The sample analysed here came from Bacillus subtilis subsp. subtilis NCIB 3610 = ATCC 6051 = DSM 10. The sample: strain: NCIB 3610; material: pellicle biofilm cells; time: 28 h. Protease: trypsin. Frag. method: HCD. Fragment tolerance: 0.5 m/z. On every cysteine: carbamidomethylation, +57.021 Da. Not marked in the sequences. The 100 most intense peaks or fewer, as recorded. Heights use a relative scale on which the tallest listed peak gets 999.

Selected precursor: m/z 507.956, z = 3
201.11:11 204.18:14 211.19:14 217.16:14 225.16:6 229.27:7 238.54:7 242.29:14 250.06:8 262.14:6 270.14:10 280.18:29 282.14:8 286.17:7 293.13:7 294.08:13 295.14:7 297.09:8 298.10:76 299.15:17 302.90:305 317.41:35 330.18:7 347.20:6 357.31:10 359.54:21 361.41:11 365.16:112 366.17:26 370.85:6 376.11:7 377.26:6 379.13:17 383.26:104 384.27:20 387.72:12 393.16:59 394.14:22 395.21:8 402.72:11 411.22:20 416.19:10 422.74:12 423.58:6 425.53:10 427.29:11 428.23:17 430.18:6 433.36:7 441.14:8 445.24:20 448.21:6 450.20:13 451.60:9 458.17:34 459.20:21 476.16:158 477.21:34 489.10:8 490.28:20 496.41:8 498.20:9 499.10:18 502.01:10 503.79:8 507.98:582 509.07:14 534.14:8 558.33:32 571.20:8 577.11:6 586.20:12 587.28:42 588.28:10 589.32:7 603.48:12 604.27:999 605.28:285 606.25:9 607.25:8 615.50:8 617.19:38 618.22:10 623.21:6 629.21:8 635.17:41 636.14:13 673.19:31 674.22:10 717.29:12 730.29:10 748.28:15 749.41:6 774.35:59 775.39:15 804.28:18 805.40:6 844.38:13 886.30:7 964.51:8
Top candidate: KLYETITDIQLGK (strong)
Mods: none
Chemical formula: C69H116N16O22
Calculated mass: 1520.8450 Da
Intensity explained: 6%
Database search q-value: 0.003
Taxon: Bacillus subtilis
Measured neutral mass: 1520.846 Da
Peak annotations:
558.33 y5
617.19 b5-H2O
618.22 b5-H2O 13C
635.17 b5
636.14 b5 13C
673.19 y6
674.22 y6 13C
774.35 y7
775.39 y7 13C